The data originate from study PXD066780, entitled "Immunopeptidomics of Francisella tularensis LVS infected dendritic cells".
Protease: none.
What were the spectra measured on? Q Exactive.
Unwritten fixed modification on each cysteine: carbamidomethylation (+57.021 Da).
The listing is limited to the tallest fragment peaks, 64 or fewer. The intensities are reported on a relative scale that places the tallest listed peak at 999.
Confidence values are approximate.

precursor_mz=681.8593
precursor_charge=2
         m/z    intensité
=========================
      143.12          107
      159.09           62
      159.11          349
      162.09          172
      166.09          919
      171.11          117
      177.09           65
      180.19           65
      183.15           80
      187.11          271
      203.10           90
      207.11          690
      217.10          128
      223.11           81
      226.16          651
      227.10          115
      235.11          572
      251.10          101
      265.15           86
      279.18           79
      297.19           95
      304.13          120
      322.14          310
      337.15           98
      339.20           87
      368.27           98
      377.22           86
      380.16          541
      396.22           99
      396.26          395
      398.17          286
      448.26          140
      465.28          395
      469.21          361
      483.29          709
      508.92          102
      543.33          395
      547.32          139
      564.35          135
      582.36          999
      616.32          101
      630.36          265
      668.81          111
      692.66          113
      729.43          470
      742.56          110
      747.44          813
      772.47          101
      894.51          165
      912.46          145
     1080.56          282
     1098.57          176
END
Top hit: FSYAFPKAVSVF
ID confidence: 99%
Precursor error: +1.5 ppm | Matched intensity: 75% | Backbone bonds with an ion: 7 of 11 | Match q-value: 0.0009 | Protein: Monocarboxylate transporter 4 (Slc16a3, P57787) | Protein positions: 34-45 | Organism: Mus musculus | Residues whose order the peaks leave open: F1-S2, P6-A8, V9-S10
Peak identities: 582.36 internal PKAVSV; 166.09 y1+; 747.44 y7+; 483.29 internal PKAVS; 207.11 a2+; 226.16 internal PK; 235.11 b2+; 380.16 b3-H2O+; 729.43 y7-H2O+; 396.26 internal PKAV; 469.21 b4+; 159.11 internal VS-CO; 322.14 internal SYA; 398.17 b3+; 1080.56 b10-H2O+; 187.11 internal VS; 1098.57 b10+; 894.51 y8+; 912.46 b8+; 217.10 b2-H2O+; 304.13 internal SYA-H2O; 171.11 internal AV; 143.12 internal AV-CO; 251.10 internal SY; 297.19 internal PKA; 265.15 y2+; 223.11 internal SY-CO